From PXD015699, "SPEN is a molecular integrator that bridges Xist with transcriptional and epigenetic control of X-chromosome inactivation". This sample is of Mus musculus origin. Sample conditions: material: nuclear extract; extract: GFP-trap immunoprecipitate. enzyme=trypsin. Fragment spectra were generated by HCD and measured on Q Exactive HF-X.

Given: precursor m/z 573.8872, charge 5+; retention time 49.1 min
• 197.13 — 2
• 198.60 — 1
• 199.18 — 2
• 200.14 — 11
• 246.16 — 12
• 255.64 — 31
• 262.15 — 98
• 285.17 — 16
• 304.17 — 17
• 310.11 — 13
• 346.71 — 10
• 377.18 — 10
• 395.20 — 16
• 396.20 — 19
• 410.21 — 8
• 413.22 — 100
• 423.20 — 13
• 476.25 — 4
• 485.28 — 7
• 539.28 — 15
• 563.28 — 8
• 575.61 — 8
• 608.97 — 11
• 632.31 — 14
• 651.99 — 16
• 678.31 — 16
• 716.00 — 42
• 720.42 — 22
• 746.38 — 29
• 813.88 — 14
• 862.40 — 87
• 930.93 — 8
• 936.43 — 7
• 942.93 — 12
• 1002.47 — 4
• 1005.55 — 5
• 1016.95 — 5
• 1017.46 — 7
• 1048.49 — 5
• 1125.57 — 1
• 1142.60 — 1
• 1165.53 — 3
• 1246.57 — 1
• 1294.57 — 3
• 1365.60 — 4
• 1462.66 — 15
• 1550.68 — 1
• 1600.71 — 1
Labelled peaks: y2 262.15, y3 377.18, y4 476.25, y10++ 539.28, y12++ 632.31, y15++ 813.88, y16++ 862.40, y17++ 930.93, y19++ 1016.95, y19+++ 678.31, y20+++ 716.00, b2 285.17, b3 413.22, b4++ 255.64, b5++ 304.17, b6 720.42, b9 1005.55, b10 1142.60, y12-NH3 1246.57, b3-NH3 396.20, b3-NH3++ 198.60, b10-NH3 1125.57, int. GDH 310.11, int. LGDH 423.20, y19++ isotope 1017.46
Peptide: QRQPPLLGDHPAEYGEGRGFPSVDSR
Posterior probability: 99%
Other possibilities: -
Formula: C124H189N39O40
Calculated monoisotopic mass: 2864.3954 Da
Error: +1.5 ppm
Bonds covered: 14 of 25
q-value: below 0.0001
Protein: Heterogeneous nuclear ribonucleoprotein L (Hnrnpl, G5E924)
Protein's organism: Mus musculus
Neutral mass: 2864.400 Da
Residues the ladder does not order: Q1-R2, G8-D9, A12-Y14, G15-E16, G17-S22, S25-R26